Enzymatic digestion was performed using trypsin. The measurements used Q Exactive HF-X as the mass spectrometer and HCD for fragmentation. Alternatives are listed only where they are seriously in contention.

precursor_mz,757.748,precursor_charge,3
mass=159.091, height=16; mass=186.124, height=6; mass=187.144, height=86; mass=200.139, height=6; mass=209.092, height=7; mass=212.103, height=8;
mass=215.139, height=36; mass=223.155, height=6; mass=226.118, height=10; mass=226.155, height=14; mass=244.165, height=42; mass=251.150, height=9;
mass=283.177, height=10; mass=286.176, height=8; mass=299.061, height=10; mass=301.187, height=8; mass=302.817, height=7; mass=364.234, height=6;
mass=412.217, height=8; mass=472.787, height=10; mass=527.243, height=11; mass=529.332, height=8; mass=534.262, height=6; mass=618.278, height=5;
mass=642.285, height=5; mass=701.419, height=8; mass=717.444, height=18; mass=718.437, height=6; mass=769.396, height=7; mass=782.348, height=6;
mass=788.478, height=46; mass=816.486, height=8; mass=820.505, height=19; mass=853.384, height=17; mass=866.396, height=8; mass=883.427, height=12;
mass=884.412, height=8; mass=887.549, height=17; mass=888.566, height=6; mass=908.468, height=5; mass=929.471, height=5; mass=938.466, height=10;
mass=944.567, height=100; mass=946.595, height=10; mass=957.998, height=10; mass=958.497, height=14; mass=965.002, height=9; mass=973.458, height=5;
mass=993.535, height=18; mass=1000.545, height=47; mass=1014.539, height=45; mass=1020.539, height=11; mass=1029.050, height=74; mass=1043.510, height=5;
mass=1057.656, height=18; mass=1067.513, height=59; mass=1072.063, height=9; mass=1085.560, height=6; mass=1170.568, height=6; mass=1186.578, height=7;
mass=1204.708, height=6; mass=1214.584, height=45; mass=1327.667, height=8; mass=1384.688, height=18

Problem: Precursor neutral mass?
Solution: With 1.00728 as the proton mass, (m/z − 1.00728) × 3 = 2270.222 Da.

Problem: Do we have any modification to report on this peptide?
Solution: Modifications to report: none.

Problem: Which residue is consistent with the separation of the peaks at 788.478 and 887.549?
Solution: The step is 99.071; valine (V) has residue mass 99.068 and matches it.

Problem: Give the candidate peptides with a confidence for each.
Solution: TLAFERGYEFLGVAFRGLPK - near certain, 99%

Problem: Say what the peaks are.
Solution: 187.144 is a2+ | 215.139 is b2+ | 226.155 is y2-H2O+ | 244.165 is y2+ | 286.176 is b3+ | 472.787 is y9++ | 529.332 is y10++ | 534.262 is b9++ | 717.444 is y6+ | 769.396 is b14-NH3++ | 788.478 is y7+ | 887.549 is y8+ | 938.466 is b8+ | 944.567 is y9+ | 957.998 is b17++ | 958.497 is b17++ isotope | 993.535 is y17++ | 1014.539 is b18++ | 1020.539 is y18-NH3++ | 1029.050 is y18++ | 1057.656 is y10+ | 1067.513 is b9+ | 1204.708 is y11+ | 1214.584 is b10+ | 1327.667 is b11+ | 1384.688 is b12+

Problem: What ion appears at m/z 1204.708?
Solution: The signal at m/z 1204.708 is annotated y11+: the last 11 residues (FLGVAFRGLPK), charge 1+.